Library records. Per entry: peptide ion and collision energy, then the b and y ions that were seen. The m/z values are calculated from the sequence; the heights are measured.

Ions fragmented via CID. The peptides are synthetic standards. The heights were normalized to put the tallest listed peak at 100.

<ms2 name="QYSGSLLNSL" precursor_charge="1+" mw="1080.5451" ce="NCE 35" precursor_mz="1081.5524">
<moz>436.183 446.261 523.215 559.345 636.299 646.377 703.398 749.383 790.430 863.426 950.458 953.494</moz>
<RelativeIntensity>2 12 6 20 25 4 25 59 63 55 100 8</RelativeIntensity>
<ann>"b4" "y4" "b5" "y5" "b6" "y6" "y7" "b7" "y8" "b8" "b9" "y9"</ann>
</ms2>

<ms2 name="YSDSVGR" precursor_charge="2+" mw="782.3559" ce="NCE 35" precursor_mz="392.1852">
<moz>175.119 232.140 251.103 267.138 310.654 331.209 366.130 418.241 453.162 533.268 552.230 620.300</moz>
<RelativeIntensity>7 16 47 2 2 14 13 22 9 100 5 31</RelativeIntensity>
<ann>"y1" "y2" "b2" "y5++" "y6++" "y3" "b3" "y4" "b4" "y5" "b5" "y6"</ann>
</ms2>

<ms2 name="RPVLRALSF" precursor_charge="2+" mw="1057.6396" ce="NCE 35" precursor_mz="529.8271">
<moz>166.086 253.118 254.161 311.711 347.230 353.230 366.202 403.772 437.239 447.288 451.777 466.314 593.341 622.415 706.425 805.493 806.536 893.568 902.546</moz>
<RelativeIntensity>13 24 5 22 8 3 1 18 3 37 18 9 4 3 10 11 5 3 100</RelativeIntensity>
<ann>"y1" "y2" "b2" "b5++" "b6++" "b3" "y3" "b7++" "y4" "b8++" "y8++" "b4" "y5" "b5" "y6" "y7" "b7" "b8" "y8"</ann>
</ms2>

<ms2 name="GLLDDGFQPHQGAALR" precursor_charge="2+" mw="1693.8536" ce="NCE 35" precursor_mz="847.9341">
<moz>284.197 288.203 359.240 399.224 425.238 430.277 487.299 489.267 514.251 540.759 562.802 571.272 591.312 604.788 615.357 633.299 648.826 668.818 704.336 706.339 718.341 752.416 760.878 762.881 819.423 849.469 943.452 977.528 1080.511 1124.596 1181.617 1208.569 1265.591 1296.644 1336.628 1407.665 1411.671 1520.749 1524.755</moz>
<RelativeIntensity>4 13 23 7 15 14 87 17 14 1 18 6 92 7 73 2 62 2 2 46 27 39 2 32 10 94 5 100 46 23 69 61 7 13 21 11 15 25 2</RelativeIntensity>
<ann>"b3" "y2" "y3" "b4" "y8++" "y4" "y5" "y9++" "b5" "b10++" "y10++" "b6" "y11++" "b11++" "y6" "b12++" "y12++" "b13++" "b14++" "y13++" "b7" "y7" "b15++" "y14++" "y15++" "y8" "b9" "y9" "b10" "y10" "y11" "b11" "b12" "y12" "b13" "b14" "y13" "b15" "y14"</ann>
</ms2>

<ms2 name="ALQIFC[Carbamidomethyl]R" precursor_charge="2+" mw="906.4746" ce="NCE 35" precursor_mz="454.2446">
<moz>175.119 185.128 313.187 335.150 362.184 418.726 426.271 482.218 573.340 595.302 723.361 733.370</moz>
<RelativeIntensity>9 20 48 17 100 7 33 74 8 92 58 8</RelativeIntensity>
<ann>"y1" "b2" "b3" "y2" "y5++" "y6++" "b4" "y3" "b5" "y4" "y5" "b6"</ann>
</ms2>

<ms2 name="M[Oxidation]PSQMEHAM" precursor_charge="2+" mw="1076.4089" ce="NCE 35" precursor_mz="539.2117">
<moz>221.095 244.102 245.095 332.127 358.154 373.652 417.168 429.168 460.186 464.686 465.694 487.197 591.227 618.237 720.269 746.296 833.328 857.328 928.365 930.381</moz>
<RelativeIntensity>7 1 21 4 14 1 2 52 5 100 33 19 4 24 8 11 28 11 6 7</RelativeIntensity>
<ann>"y2" "y4++" "b2" "b3" "y3" "y6++" "y7++" "b7++" "b4" "b8++" "y8++" "y4" "b5" "y5" "b6" "y6" "y7" "b7" "b8" "y8"</ann>
</ms2>